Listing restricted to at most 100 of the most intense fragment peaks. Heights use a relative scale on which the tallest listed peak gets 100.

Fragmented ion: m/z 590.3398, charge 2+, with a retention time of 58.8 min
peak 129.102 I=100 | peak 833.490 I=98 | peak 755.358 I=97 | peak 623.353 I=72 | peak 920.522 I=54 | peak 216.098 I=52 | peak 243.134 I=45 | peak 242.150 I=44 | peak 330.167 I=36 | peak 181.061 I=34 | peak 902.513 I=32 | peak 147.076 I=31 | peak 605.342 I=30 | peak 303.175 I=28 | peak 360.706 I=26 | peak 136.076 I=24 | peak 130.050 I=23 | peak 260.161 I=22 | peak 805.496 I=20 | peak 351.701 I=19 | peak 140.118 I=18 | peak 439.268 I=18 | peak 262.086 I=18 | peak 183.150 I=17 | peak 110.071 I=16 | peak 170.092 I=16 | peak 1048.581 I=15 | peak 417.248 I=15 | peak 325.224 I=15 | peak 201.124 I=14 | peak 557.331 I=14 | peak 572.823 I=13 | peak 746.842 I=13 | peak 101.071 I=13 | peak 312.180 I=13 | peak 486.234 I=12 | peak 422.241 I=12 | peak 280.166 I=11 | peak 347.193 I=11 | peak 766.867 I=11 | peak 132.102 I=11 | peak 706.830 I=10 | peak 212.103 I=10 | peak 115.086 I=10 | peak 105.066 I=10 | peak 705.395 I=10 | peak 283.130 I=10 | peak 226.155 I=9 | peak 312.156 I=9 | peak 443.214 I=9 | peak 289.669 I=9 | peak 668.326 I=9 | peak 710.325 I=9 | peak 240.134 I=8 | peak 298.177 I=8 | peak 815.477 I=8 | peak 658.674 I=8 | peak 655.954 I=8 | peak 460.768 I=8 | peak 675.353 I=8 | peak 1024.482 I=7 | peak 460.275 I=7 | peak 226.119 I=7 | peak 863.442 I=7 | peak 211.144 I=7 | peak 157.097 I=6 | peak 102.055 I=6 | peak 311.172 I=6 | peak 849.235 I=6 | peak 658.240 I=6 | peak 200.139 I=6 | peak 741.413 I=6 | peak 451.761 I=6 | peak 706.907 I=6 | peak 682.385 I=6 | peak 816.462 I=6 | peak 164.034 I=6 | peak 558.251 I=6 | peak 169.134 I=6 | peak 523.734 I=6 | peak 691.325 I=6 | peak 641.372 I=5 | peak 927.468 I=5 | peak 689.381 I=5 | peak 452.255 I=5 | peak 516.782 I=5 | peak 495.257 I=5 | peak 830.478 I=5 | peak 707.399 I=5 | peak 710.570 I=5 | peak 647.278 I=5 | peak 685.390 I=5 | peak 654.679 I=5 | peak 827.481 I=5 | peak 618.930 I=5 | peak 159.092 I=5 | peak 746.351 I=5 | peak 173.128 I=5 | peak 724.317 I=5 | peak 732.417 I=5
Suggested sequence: KPVNPSPLSQL
Certainty: confident
Modified residues: none | Molecular formula: C53H90N14O16 | Mass error: -0.7 ppm | Explained intensity: 54% | Backbone bonds with an ion: 8 of 10 | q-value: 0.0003 | Taxon: Homo sapiens
Interpreted peaks:
- 833.490: b8
- 623.353: b6
- 920.522: b9
- 216.098: internal-SQ
- 243.134: y2-NH3
- 242.150: y2-H2O
- 330.167: y3-NH3
- 902.513: b9-H2O
- 605.342: b6-H2O
- 303.175: b6-H2O++
- 360.706: b7++
- 260.161: y2
- 805.496: a8
- 351.701: b7-H2O++
- 439.268: b4
- 183.150: internal-PL-CO
- 1048.581: b10
- 417.248: b8++
- 325.224: b3
- 201.124: internal-LS
- 557.331: y5
- 101.071: immonium Q
- 312.180: b6++
- 422.241: b4-NH3
- 280.166: internal-SPL-H2O
- 347.193: y3
- 132.102: y1
- 212.103: internal-NP
- 226.155: b2
- 298.177: internal-SPL
- 815.477: b8-H2O
- 460.768: b9++
- 460.275: y4
- 211.144: internal-PL
- 311.172: internal-PVN
- 741.413: y7
- 451.761: b9-H2O++
- 816.462: b8-NH3
- 452.255: b9-NH3++
- 495.257: internal-PVNPS
- 173.128: internal-LS-CO

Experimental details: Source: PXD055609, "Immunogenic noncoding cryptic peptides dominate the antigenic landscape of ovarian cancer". Material from Homo sapiens was analysed. The study asks whether HLA class I presents immunogenic cryptic peptides from noncoding genomic regions in ovarian cancer. HLA-I immunopeptidomics combined with RNA sequencing was applied to five metastatic ovarian tumors, and prioritized cryptic peptides were tested for stimulation of autologous CD8+ T cells. Sample conditions: clinical group: metastatic ovarian cancer; extract: HLA class I immunopeptidome. No protease was added before measurement. Fragmentation by HCD; spectra measured on Orbitrap Eclipse.